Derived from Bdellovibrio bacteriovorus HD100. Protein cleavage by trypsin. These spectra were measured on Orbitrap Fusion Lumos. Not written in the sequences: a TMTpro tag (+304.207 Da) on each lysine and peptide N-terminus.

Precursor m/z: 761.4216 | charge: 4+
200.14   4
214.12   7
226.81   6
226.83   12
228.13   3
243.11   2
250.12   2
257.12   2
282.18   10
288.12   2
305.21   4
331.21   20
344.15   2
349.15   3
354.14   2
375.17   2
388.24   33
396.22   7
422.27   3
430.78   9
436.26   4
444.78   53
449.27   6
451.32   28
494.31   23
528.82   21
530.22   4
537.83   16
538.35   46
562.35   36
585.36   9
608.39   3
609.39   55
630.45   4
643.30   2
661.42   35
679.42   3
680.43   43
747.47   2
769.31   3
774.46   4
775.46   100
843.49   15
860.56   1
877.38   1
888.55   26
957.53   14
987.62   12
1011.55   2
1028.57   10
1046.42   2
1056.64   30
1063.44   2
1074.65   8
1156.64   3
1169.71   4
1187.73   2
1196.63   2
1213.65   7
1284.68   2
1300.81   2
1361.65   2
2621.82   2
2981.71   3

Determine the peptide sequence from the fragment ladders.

The precursor at m/z 761.4216, charge 4+, has a neutral mass of 3041.657 Da.

y ladder, read from the C-terminal end, beginning with water plus a proton (19.018):
y1 451.32: +432.30 = K(+304.21)
y2 538.35: +87.03 = S
y3 609.39: +71.04 = A
y4 680.43: +71.04 = A
y5 843.49: +163.06 = Y
y6 957.53: +114.04 = N
y7 1028.57: +71.04 = A
y8 1156.64: +128.07 = Q
y9 1213.65: +57.01 = G
y10 1284.68: +71.03 = A
Remaining mass between the last y ion and MH+: 1757.98 = an unassigned stretch

b series | from N-terminus | start H+ (1.007):
b2 449.27: +448.26 = a gap consistent with G + S, after taking off the terminal +304.21
b3 562.35: +113.08 = L/I
b4 661.42: +99.07 = V
b5 775.46: +114.04 = N
b6 888.55: +113.09 = L/I
b7 987.62: +99.07 = V
b8 1074.65: +87.03 = S
b9 1187.73: +113.08 = L/I
b10 1300.81: +113.08 = L/I

The complement of y 1284.68 lies 458.18 from b 1300.81: an unassigned stretch

Combined: (448.26 Da)LVNLVSLL(458.18 Da)AGQANYAASK. These steps give only the mass of each gap. Read L as L or I.

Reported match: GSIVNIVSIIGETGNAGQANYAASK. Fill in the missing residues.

[+304.2071]-GS accounts for the 448.26 gap (calc. 448.261).
GETGN accounts for the 458.18 gap (calc. 458.176).
Its calculated mass is 3041.664 Da, and the precursor gives 3041.657.

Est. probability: 99%
Annotated peaks: 200.14: internal NI-28 | 214.12: internal VN | 228.13: internal NI | 243.11: internal GNA | 257.12: internal AGQ | 288.12: internal GET | 305.21: whole tag | 344.15: internal TGNA | 349.15: internal ANY | 449.27: b2 | 451.32: y1 | 538.35: y2 | 562.35: b3 | 609.39: y3 | 661.42: b4 | 680.43: y4 | 747.47: a5 | 775.46: b5 | 843.49: y5 | 888.55: b6 | 957.53: y6 | 987.62: b7 | 1011.55: y7-17 | 1028.57: y7 | 1056.64: b8-18 | 1074.65: b8 | 1156.64: y8 | 1169.71: b9-18 | 1187.73: b9 | 1196.63: y9-17 | 1213.65: y9 | 1284.68: y10 | 1300.81: b10